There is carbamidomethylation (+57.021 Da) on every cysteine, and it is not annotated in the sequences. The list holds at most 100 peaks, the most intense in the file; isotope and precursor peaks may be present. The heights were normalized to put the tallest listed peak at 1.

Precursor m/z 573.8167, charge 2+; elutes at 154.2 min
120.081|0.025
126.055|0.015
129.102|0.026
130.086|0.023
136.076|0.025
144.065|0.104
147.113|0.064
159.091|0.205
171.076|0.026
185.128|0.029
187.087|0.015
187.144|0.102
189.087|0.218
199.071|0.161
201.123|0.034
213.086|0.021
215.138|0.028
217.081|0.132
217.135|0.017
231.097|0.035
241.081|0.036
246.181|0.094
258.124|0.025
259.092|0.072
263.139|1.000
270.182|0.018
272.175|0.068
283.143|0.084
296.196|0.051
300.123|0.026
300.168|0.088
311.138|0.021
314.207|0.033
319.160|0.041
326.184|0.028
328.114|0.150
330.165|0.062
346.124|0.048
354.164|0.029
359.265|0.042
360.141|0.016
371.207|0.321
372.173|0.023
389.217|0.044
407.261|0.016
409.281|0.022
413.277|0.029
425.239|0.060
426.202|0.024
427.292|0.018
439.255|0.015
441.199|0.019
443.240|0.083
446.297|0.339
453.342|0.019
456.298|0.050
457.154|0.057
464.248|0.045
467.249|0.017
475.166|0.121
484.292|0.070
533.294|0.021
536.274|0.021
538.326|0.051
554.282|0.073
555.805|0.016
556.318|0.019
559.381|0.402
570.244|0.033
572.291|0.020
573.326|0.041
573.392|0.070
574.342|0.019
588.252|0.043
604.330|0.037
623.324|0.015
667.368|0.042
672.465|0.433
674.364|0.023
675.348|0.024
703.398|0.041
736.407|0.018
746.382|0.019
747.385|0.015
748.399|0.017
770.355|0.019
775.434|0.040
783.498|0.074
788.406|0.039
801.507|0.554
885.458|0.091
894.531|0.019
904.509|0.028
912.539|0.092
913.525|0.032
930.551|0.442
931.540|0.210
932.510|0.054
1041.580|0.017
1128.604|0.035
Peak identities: y1 at 147.113, y2 at 246.181, y3 at 359.265, y4 at 446.297, y5 at 559.381, y6 at 672.465, y7 at 801.507, y8 at 930.551, b2 at 217.081, b3 at 346.124, b4 at 475.166, b5 at 588.252, y1-H2O at 129.102, y1-NH3 at 130.086, y7-H2O at 783.498, y8-H2O at 912.539, y8-NH3 at 913.525, b2-H2O at 199.071, b3-H2O at 328.114, b4-H2O at 457.154, b5-H2O at 570.244, b7-H2O at 770.355, a2 at 189.087, internal IS at 201.123, internal TE-H2O at 213.086, internal TE at 231.097, internal EE-H2O at 241.081, internal EE at 259.092, internal IIS-H2O at 296.196, internal IIS at 314.207, internal TEE at 360.141, internal ISIV at 413.277, internal IISI at 427.292
Candidate: DTEEIISIVK
How sure: 99%
Elemental formula: C50H87N11O19
Mass error: +0.8 ppm
Intensity explained: 49%
Measured neutral mass: 1145.619 Da
Order taken from the database: D1-T2

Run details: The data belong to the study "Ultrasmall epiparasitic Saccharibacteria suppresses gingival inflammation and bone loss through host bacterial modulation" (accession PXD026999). The sample material stems from Schaalia odontolytica. The study asks how association with the ultrasmall epibiont Saccharibacteria (TM7) changes its host bacterium Schaalia odontolytica XH001 and its ability to induce periodontal inflammation. Cell wall proteomes of XH001 cultures with and without the TM7 epibiont (5 biological replicates each) were compared by nanoLC-MS/MS. Proteins were digested with trypsin. Instrument: Orbitrap Fusion.